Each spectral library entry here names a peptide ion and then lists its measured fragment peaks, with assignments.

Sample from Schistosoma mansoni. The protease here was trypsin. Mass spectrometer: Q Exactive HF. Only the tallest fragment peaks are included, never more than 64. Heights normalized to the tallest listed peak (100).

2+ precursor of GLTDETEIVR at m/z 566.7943
mass=79.848;height=4
mass=80.344;height=3
mass=80.346;height=2
mass=84.045;height=5 (imm. E-H2O)
mass=84.081;height=13
mass=86.097;height=80 (imm. L/I)
mass=101.071;height=2
mass=102.055;height=3 (imm. E)
mass=110.071;height=5
mass=112.598;height=4
mass=115.086;height=3
mass=116.070;height=3
mass=120.081;height=5
mass=129.065;height=4
mass=129.102;height=10
mass=130.086;height=4
mass=133.043;height=4
mass=136.075;height=9
mass=143.118;height=67 (a_2)
mass=147.113;height=3
mass=158.092;height=5 (y_1-NH3)
mass=171.076;height=3
mass=171.112;height=25 (b_2)
mass=175.119;height=27 (y_1)
mass=185.164;height=4 (internal IV-CO)
mass=189.087;height=6 (internal TD-CO)
mass=193.097;height=12
mass=199.071;height=3 (internal TD-H2O)
mass=213.159;height=3 (internal IV)
mass=215.138;height=4 (internal LT)
mass=217.081;height=10 (internal TD)
mass=227.139;height=3
mass=231.097;height=3 (internal ET)
mass=242.149;height=5
mass=257.160;height=4 (y_2-NH3)
mass=272.160;height=2 (b_3)
mass=274.186;height=4 (y_2)
mass=314.745;height=3
mass=365.181;height=3
mass=377.285;height=3
mass=384.111;height=3
mass=387.271;height=12 (y_3)
mass=394.618;height=12
mass=394.658;height=15
mass=394.685;height=6
mass=406.794;height=3
mass=411.566;height=3
mass=428.370;height=3
mass=499.557;height=3
mass=516.311;height=20 (y_4)
mass=617.360;height=66 (y_5)
mass=676.329;height=5
mass=678.340;height=7
mass=728.392;height=18 (y_6-H2O)
mass=746.402;height=82 (y_6)
mass=775.393;height=14
mass=801.748;height=4
mass=861.429;height=82 (y_7)
mass=874.460;height=9
mass=912.441;height=9
mass=944.472;height=5 (y_8-H2O)
mass=945.896;height=5
mass=962.479;height=100 (y_8)
mass=972.466;height=5
P(correct): 0.99

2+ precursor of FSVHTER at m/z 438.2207
mass=128.121;height=3
mass=129.066;height=4
mass=129.102;height=22
mass=130.086;height=11
mass=136.076;height=3
mass=147.112;height=4
mass=156.076;height=3
mass=159.112;height=6
mass=162.091;height=3
mass=166.061;height=3
mass=166.547;height=2
mass=171.149;height=17
mass=175.108;height=4
mass=175.119;height=15 (y_1)
mass=183.112;height=4
mass=197.128;height=3
mass=199.143;height=3
mass=199.552;height=2
mass=199.561;height=10
mass=200.196;height=2
mass=207.112;height=17 (a_2)
mass=212.973;height=2
mass=217.096;height=5 (b_2-H2O)
mass=223.078;height=2
mass=235.107;height=16 (b_2)
mass=237.134;height=7 (internal VH)
mass=251.150;height=5
mass=262.632;height=4 (y_4-H2O 2+)
mass=284.170;height=4
mass=303.385;height=3
mass=307.015;height=3
mass=316.167;height=3 (b_3-H2O)
mass=329.400;height=3
mass=362.947;height=5
mass=364.687;height=5 (y_6 2+)
mass=405.209;height=43 (y_3)
mass=429.215;height=4 (parent-H2O 2+)
mass=534.317;height=5
mass=542.267;height=100 (y_4)
mass=570.581;height=4
mass=571.056;height=3
mass=638.547;height=3
mass=641.336;height=32 (y_5)
mass=656.769;height=4
mass=728.369;height=39 (y_6)
mass=827.452;height=5
mass=919.932;height=5
P(correct): 0.99

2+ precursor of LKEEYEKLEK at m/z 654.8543
mass=99.738;height=1
mass=129.102;height=100 (y_1-H2O)
mass=130.086;height=5 (y_1-NH3)
mass=136.075;height=3 (imm. Y)
mass=147.112;height=7 (y_1)
mass=195.113;height=2
mass=197.165;height=1
mass=198.767;height=3
mass=225.159;height=2 (b_2-NH3)
mass=240.134;height=8
mass=241.117;height=1
mass=242.186;height=11 (b_2)
mass=258.144;height=7 (y_2-H2O)
mass=259.092;height=2 (internal EE)
mass=276.154;height=5 (y_2)
mass=286.140;height=3
mass=293.113;height=3 (internal EY)
mass=353.218;height=4 (b_3-H2O)
mass=371.228;height=10 (b_3)
mass=389.239;height=7 (y_3)
mass=404.145;height=4 (internal EEY-H2O)
mass=422.156;height=2 (internal EEY)
mass=482.258;height=1 (b_4-H2O)
mass=499.325;height=1 (y_4-H2O)
mass=500.271;height=1 (b_4)
mass=517.331;height=6 (y_4)
mass=533.189;height=1
mass=534.291;height=1 (internal YEKL)
mass=551.198;height=2 (internal EEYE)
mass=628.368;height=1 (y_5-H2O)
mass=645.322;height=2 (b_5-H2O)
mass=646.379;height=4 (y_5)
mass=663.334;height=8 (b_5)
mass=679.291;height=2
mass=724.307;height=1
mass=756.351;height=1
mass=774.365;height=11 (b_6-H2O)
mass=792.377;height=15 (b_6)
mass=809.438;height=16 (y_6)
mass=902.453;height=2 (b_7-H2O)
mass=903.416;height=1
mass=920.474;height=6 (b_7)
mass=921.415;height=4
mass=938.478;height=15 (y_7)
mass=939.493;height=7
mass=961.742;height=1
mass=1033.553;height=1 (b_8)
mass=1049.512;height=17 (y_8-H2O)
mass=1067.523;height=67 (y_8)
mass=1163.594;height=2
mass=1195.617;height=3 (y_9)
P(correct): 0.99